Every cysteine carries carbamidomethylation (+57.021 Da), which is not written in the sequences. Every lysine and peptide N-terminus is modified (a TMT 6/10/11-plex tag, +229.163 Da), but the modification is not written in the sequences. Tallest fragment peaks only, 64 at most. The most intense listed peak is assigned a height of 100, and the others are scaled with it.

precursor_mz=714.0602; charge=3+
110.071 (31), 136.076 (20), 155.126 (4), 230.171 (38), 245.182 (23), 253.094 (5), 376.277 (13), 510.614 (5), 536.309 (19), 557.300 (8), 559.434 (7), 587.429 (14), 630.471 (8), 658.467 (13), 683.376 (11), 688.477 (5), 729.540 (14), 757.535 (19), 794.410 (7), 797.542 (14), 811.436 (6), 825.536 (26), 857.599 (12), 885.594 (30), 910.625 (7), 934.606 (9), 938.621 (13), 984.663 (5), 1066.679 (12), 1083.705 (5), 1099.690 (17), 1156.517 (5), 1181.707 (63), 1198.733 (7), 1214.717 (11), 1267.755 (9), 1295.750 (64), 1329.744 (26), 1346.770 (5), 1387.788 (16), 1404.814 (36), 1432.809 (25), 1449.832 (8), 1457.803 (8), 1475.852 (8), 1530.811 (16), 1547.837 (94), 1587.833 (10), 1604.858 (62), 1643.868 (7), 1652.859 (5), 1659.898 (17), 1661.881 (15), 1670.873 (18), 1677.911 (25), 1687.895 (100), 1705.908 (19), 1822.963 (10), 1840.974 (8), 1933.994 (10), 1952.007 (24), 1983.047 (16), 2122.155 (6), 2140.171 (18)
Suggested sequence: KAVQVDDDQFCK - very strong, 99%
PTMs: only the fixed ones
Calculated monoisotopic mass: 2139.1603 Da
Share of listed intensity explained: 31%
Bond coverage: 11 of 11
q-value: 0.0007
Protein match: Suppressor of IKBKE 1 (SIKE1, Q9BRV8)
Location: 154-165
Species: Homo sapiens
Measured neutral mass: 2139.159 Da
What each peak is:
110.071 31 ?
136.076 20 ?
155.126 4 ?
230.171 38 tag ion
245.182 23 ?
253.094 5 ?
376.277 13 y1
510.614 5 ?
536.309 19 y2
557.300 8 ?
559.434 7 a1
587.429 14 b1
630.471 8 a2
658.467 13 b2
683.376 11 y3
688.477 5 ?
729.540 14 a3
757.535 19 b3
794.410 7 y4-NH3
797.542 14 ?
811.436 6 y4
825.536 26 ?
857.599 12 a4
885.594 30 b4
910.625 7 ?
934.606 9 ?
938.621 13 ?
984.663 5 b5
1066.679 12 ?
1083.705 5 ?
1099.690 17 b6
1156.517 5 y7
1181.707 63 ?
1198.733 7 ?
1214.717 11 b7
1267.755 9 ?
1295.750 64 ?
1329.744 26 b8
1346.770 5 ?
1387.788 16 ?
1404.814 36 ?
1432.809 25 ?
1449.832 8 ?
1457.803 8 b9
1475.852 8 ?
1530.811 16 ?
1547.837 94 ?
1587.833 10 b10-NH3
1604.858 62 b10
1643.868 7 ?
1652.859 5 ?
1659.898 17 ?
1661.881 15 ?
1670.873 18 ?
1677.911 25 ?
1687.895 100 ?
1705.908 19 ?
1822.963 10 ?
1840.974 8 ?
1933.994 10 ?
1952.007 24 ?
1983.047 16 ?
2122.155 6 ?
2140.171 18 parent

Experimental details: The sample was prepared from Homo sapiens. The sample: strain: iPSC line with NKX2-1 GFP and SFTPC tdTomato reporters; material: iPSC-derived alveolar epithelial type 2 cells; genotype: doxycycline-inducible KRAS G12D in AAVS1; extract: whole proteome; tmt mix: doxycycline vs vehicle. Proteins were subjected to digestion with trypsin. The peptides were measured on Q Exactive HF-X. Peaks come from MaxQuant's processed lists, in which most multiply charged fragments are given as 1+.